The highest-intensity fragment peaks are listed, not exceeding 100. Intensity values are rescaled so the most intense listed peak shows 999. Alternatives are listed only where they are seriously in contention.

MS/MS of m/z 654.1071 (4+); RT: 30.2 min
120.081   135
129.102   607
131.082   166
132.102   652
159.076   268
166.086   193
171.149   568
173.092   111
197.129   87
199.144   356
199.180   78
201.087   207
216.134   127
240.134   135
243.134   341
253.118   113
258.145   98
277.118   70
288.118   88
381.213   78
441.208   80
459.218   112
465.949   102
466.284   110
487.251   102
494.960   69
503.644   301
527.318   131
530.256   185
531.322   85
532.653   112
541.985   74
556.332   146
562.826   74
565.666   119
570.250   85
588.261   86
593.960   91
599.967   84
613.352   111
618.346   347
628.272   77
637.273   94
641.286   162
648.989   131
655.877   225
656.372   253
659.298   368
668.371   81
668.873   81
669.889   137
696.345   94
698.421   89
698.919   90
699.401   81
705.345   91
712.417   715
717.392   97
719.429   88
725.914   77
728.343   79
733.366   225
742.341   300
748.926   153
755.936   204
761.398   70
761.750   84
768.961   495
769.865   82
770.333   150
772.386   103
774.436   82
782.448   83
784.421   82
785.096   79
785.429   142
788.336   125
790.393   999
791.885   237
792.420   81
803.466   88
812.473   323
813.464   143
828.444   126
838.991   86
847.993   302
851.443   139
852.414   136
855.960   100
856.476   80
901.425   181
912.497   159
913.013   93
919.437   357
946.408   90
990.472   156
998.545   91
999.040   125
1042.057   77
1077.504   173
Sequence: VVEKAEQQKKAAIISAEGDSKAAEL
Probability correct: 99%
Runners-up: n/a
PTMs: none | Explained intensity: 53% | Backbone bonds with an ion: 14 of 24 | Protein: Prohibitin 1 (PHB1, P35232) | Neutral mass: 2612.399 Da
Assignments: [(790.393, "y8"), (712.417, "b13++"), (132.102, "y1"), (171.149, "a2"), (768.961, "b14++"), (919.437, "y9"), (199.144, "b2"), (618.346, "y6"), (243.134, "y2-H2O"), (812.473, "b15++"), (847.993, "b16++"), (159.076, "internal SA"), (733.366, "y7"), (655.877, "b12++"), (201.087, "internal AE"), (530.256, "y11-H2O++"), (901.425, "y9-H2O"), (1077.504, "y11"), (131.082, "internal SA-CO"), (990.472, "y10"), (785.429, "b23+++ isotope"), (240.134, "internal EK-H2O"), (527.318, "b5"), (216.134, "internal SK"), (999.040, "b19++ isotope"), (565.666, "b16+++"), (173.092, "internal AE-CO"), (772.386, "y8-H2O"), (258.145, "internal EK"), (998.545, "b19++"), (803.466, "b15-H2O++"), (288.118, "internal SAE"), (838.991, "b16-H2O++"), (784.421, "b7"), (785.096, "b23+++"), (1042.057, "b20++"), (541.985, "b15+++")]

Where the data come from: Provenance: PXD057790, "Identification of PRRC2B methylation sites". Species of origin: Homo sapiens. Conditions of this sample: strain: HEK 293T; extract: chymotrypsin digest. Protease used: chymotrypsin. Mass spectrometer Q Exactive, fragmentation HCD.